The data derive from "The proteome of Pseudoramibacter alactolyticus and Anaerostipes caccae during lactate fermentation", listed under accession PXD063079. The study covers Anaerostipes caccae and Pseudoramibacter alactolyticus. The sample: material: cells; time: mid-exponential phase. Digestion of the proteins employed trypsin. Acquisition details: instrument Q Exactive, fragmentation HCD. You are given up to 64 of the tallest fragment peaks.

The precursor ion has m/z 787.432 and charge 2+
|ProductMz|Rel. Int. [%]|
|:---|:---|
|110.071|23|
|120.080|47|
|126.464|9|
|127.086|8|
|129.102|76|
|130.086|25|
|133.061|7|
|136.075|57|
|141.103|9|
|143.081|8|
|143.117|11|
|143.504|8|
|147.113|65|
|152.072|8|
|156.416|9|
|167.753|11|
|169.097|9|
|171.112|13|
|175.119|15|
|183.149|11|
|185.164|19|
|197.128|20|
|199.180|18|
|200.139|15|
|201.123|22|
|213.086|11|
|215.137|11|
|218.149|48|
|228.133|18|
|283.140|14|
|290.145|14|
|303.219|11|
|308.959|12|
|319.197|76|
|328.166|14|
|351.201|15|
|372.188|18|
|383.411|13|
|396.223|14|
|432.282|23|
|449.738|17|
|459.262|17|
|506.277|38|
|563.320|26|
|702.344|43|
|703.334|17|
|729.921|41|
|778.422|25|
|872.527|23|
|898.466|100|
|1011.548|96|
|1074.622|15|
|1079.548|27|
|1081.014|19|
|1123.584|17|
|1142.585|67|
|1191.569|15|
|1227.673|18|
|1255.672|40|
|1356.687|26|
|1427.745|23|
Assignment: DRDITTPVLMLTAK, confident, 99%
Explained intensity: 63% | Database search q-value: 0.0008 | Measured neutral mass: 1572.849 Da | Residues whose order the peaks leave open: R2-I4, P7-V8
Ions assigned: 147.113 -> y1 | 218.149 -> y2 | 319.197 -> y3 | 432.282 -> y4 | 563.320 -> y5 | 872.527 -> y8 | 1074.622 -> y10 | 729.921 -> y13^2+ | 702.344 -> b6 | 898.466 -> b8 | 449.738 -> b8^2+ | 1011.548 -> b9 | 506.277 -> b9^2+ | 1142.585 -> b10 | 1255.672 -> b11 | 1427.745 -> b13 | 129.102 -> y1-H2O | 130.086 -> y1-NH3 | 200.139 -> y2-H2O | 201.123 -> y2-NH3 | 1227.673 -> a11 | 778.422 -> precursor-H2O^2+ | 197.128 -> int PV | 215.137 -> int IT | 459.262 -> int LMLT